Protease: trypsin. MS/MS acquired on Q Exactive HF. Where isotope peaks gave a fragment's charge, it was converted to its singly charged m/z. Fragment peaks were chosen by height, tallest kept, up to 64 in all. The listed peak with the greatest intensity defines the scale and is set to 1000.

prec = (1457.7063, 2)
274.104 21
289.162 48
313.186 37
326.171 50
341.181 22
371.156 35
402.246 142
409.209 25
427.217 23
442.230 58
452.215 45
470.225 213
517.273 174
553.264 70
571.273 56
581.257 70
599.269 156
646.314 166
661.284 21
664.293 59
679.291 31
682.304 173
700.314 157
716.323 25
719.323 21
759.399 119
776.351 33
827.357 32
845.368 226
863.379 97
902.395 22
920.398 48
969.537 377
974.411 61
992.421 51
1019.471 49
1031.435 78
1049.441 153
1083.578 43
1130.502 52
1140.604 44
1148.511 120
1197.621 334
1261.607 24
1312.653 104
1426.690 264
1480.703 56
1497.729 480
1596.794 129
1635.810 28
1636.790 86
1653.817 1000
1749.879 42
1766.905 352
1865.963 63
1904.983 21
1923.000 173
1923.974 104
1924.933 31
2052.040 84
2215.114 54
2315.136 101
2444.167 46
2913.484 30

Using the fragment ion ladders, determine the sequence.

The neutral mass calculated from the precursor m/z 1457.7063 and charge 2+ is 2913.398 Da.

y ladder as read from the C-terminus, with water plus a proton (19.018) as the base:
y2 289.162: +270.144 = a gap that could be N + R
y3 402.246: +113.084 = L/I
y4 517.273: +115.027 = D
y5 646.314: +129.041 = E
y6 759.399: +113.085 = L/I
y8 969.537: +210.138 = a gap that could be L/I + P
y9 1083.578: +114.041 = N
y10 1140.604: +57.026 = G
y11 1197.621: +57.017 = G
y12 1312.653: +115.032 = D
y13 1426.690: +114.037 = N
y14 1497.729: +71.039 = A
y15 1596.794: +99.065 = V
y16 1653.817: +57.023 = G
y17 1766.905: +113.088 = L/I
y18 1865.963: +99.058 = V
y19 1923.000: +57.037 = G
y20 2052.040: +129.040 = E
y21 2215.114: +163.074 = Y
Mass difference, last y ion to MH+: 699.29 = a gap of unknown composition

b ladder (N-terminus first), start = proton (1.007):
b(n) 274.104: +273.097 = a gap that could be C(+57.02) + L/I, or S + W
b(n) 371.156: +97.052 = P
b(n) 470.225: +99.069 = V
b(n) 599.269: +129.044 = E
b(n) 700.314: +101.045 = T
b(n) 863.379: +163.065 = Y
b(n) 992.421: +129.042 = E
b(n) 1049.441: +57.020 = G
b(n) 1148.511: +99.070 = V

What the steps support is <273.097>PVETYEGVLGVANDGGN<210.138>LEDL<270.144>; they leave the rest open. I and L are not distinguished.

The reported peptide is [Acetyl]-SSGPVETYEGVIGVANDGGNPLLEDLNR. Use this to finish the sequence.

- [Acetyl]-SSG: calculated 273.096, observed 273.097
- PL: calculated 210.137, observed 210.138
- NR: calculated 270.144, observed 270.144
Its calculated mass is 2913.399 Da, and the precursor gives 2913.398.

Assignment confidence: 0.99
Annotated peaks: 1653.82 [y16], 1497.73 [y14], 969.54 [y8], 1766.91 [y17], 1197.62 [y11], 1426.69 [y13], 845.37 [b8-18], 470.23 [b5], 517.27 [y4], 1923.00 [y19], 682.30 [b7-18], 646.31 [y5], 700.31 [b7], 599.27 [b6], 1049.44 [b10], 402.25 [y3], 1596.79 [y15], 1148.51 [b11], 759.40 [y6], 1312.65 [y12], 863.38 [b8], 1636.79 [y16-17], 2052.04 [y20], 1031.44 [b10-18], 581.26 [b6-18], 1865.96 [y18], 974.41 [b9-18], 442.23 [a5], 571.27 [a6], 1480.70 [y14-17], 2215.11 [y21], 1130.50 [b11-18], 992.42 [b9], 326.17 [internal-PVE], 289.16 [y2], 452.22 [b5-18], 1140.60 [y10], 1083.58 [y9], 1749.88 [y17-17], 371.16 [b4], 1635.81 [y16-18], 427.22 [internal-PVET], 341.18 [internal-SGPV], 274.10 [b3], 719.32 [internal-PVETYE], 1904.98 [y19-18]